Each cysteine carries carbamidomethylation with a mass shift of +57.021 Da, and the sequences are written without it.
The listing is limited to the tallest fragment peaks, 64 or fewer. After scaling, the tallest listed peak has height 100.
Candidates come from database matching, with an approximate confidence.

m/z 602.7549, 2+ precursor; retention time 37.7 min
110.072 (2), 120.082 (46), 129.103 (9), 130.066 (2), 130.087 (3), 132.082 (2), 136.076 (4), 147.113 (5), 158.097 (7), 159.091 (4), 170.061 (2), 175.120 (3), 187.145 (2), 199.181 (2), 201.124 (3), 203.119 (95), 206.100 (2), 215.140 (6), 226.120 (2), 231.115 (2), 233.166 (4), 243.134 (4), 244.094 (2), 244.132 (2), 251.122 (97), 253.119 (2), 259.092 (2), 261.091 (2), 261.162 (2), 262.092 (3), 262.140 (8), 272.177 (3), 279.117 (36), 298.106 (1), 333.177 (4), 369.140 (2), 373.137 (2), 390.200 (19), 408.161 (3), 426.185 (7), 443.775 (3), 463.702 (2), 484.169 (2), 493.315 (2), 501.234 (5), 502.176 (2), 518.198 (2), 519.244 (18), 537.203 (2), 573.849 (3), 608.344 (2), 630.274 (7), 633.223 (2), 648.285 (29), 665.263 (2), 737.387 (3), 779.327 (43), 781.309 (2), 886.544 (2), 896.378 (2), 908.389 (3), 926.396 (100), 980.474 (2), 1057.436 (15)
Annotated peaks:
mz,ion
147.113,y1 +K
262.140,y2 +N[+0.9840]
333.177,y3 +A
390.200,y4 +G
519.244,y5 +E
648.285,y6 +E
779.327,y7 +M
926.396,y8 +F
463.702,y8²⁺
1057.436,y9 +M
279.117,b2 +FM
426.185,b3 +F
129.103,y1-H2O
130.087,y1-NH3
244.132,y2-H2O
501.234,y5-H2O
630.274,y6-H2O
908.389,y8-H2O
251.122,a2
244.094,GAN[+0.9840] internal
259.092,EE internal
261.091,ME internal
373.137,EGAN[+0.9840] internal
408.161,FME internal
537.203,FMEE internal
120.082,imm. F
Proposed peptide: FMFMEEGAN[+0.9840]K 99%
Mods: deamidation on N9 | Calculated monoisotopic mass: 1203.4940 Da | Intensity explained: 71% | Bond coverage: 9 of 9 | Protein: 2-oxoglutarate and iron-dependent oxygenase domain-containing protein 3 (OGFOD3, Q6PK18) | Neutral mass: 1203.495 Da | Order not fixed by the main ion series: none

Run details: This sample is of Homo sapiens origin. Digestion: trypsin. Fragmentation = HCD.